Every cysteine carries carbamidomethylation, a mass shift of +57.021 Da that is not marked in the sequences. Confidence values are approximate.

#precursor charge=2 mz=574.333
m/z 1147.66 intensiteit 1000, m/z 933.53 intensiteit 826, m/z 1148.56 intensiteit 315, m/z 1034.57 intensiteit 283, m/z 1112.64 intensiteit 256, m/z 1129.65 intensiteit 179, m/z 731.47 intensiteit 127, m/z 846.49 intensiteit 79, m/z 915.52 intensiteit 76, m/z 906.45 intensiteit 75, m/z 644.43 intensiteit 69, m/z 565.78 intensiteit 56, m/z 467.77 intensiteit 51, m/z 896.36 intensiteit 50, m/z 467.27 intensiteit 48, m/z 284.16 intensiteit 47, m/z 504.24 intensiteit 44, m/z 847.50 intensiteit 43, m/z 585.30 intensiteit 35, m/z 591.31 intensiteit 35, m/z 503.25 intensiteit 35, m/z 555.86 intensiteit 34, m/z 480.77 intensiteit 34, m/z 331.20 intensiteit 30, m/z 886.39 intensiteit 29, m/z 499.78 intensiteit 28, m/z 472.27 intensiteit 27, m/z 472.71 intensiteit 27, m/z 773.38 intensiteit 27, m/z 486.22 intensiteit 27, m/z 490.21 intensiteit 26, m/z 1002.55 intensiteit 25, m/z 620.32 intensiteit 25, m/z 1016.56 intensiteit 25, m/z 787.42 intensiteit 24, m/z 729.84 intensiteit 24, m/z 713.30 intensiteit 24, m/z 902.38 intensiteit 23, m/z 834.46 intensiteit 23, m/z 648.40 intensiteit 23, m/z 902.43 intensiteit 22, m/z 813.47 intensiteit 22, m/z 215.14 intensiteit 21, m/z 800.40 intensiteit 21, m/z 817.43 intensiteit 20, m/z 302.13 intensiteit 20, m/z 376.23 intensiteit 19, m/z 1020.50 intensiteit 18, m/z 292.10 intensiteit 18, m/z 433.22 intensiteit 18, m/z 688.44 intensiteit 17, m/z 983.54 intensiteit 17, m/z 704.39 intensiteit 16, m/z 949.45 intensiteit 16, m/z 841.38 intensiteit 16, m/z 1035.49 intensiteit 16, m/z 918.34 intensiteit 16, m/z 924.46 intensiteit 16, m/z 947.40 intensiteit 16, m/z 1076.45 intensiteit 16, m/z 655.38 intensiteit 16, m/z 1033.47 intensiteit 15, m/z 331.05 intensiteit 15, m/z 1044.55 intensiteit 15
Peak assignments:
ion	m/z
y(5)+	644.43
y(6)+	731.47
y(7)+	846.49
y(8)+	933.53
y(8)++	467.27
y(9)+	1034.57
b(2)+	215.14
b(7)+	817.43
y(8)-H2O+	915.52
y(9)-H2O+	1016.56
b(3)-H2O+	284.16
b(5)-H2O+	486.22
b(7)-NH3+	800.40
b(9)-H2O+	983.54
p+	1147.66
int. DSV	302.13
y(8)++ isotope	467.77
Top hit: LTSDSVK[+86.0368]LAK - 85%
Modified residues: hydroxyisobutyrylation on K7
Monoisotopic mass: 1146.6496 Da
Intensity explained: 59%

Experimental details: The material is from Mus musculus. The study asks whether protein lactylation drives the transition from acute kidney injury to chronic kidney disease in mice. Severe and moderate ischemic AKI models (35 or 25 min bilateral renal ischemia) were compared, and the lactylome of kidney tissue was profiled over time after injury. Sample conditions: material: kidney. enzyme=trypsin. Recorded on timsTOF Pro. Multiply charged fragments may be listed at their singly charged m/z, since the data were charge-deconvoluted.